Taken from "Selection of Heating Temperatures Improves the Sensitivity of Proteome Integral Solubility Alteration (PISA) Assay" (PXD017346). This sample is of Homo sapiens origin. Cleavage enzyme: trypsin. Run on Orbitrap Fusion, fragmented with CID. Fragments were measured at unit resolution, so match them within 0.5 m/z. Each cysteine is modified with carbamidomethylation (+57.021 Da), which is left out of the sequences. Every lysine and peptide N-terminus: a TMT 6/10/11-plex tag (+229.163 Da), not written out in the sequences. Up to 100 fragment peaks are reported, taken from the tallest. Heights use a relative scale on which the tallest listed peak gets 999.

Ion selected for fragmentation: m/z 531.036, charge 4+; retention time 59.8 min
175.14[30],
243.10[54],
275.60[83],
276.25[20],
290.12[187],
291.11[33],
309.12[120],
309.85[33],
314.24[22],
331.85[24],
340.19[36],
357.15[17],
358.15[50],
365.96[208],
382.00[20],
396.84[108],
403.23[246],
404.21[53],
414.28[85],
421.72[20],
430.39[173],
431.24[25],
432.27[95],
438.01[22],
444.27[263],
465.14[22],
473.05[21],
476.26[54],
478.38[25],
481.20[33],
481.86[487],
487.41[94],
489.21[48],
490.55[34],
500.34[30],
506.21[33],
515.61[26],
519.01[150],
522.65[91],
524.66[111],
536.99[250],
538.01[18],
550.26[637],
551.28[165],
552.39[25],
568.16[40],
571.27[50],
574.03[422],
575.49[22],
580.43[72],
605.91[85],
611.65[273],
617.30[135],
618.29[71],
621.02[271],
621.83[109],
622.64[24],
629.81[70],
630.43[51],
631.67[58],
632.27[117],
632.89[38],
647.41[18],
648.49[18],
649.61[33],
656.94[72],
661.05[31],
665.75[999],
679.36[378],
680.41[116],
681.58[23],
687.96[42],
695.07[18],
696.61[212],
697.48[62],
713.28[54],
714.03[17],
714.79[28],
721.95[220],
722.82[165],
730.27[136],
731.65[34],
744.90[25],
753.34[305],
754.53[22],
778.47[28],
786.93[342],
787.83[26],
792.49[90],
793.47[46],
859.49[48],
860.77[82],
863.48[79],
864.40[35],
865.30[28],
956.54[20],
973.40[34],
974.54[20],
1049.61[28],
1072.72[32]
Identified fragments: y1 = 175.14, y2 = 290.12, y3 = 403.23, y4 = 550.26, y4^2 = 275.60, y5 = 679.36, y6 = 792.49, y6^2 = 396.84, y7 = 863.48, y7^2 = 432.27, y8^2 = 481.86, y9 = 1049.61, y11^2 = 632.27, y12^2 = 696.61, y13^2 = 753.34, b1 = 358.15, b2 = 489.21, b3 = 617.30, b3^2 = 309.12, b4 = 730.27, b5 = 859.49, b5^2 = 430.39, b6 = 973.40, b6^2 = 487.41, b7^2 = 536.99, b9^2 = 629.81, b10^2 = 665.75, b11^2 = 721.95, b9-H2O^2 = 621.02, y3+i = 404.21, y4+i = 551.28, b3+i = 618.29, y5+i = 680.41, y6+i = 793.47, y7+i = 864.40, b6+i = 974.54
Sequence: QMQLENVSVALEFLDR (99%)
PTMs: only the fixed ones | Backbone bonds with an ion: 15 of 15 | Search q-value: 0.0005 | Precursor neutral mass: 2120.115 Da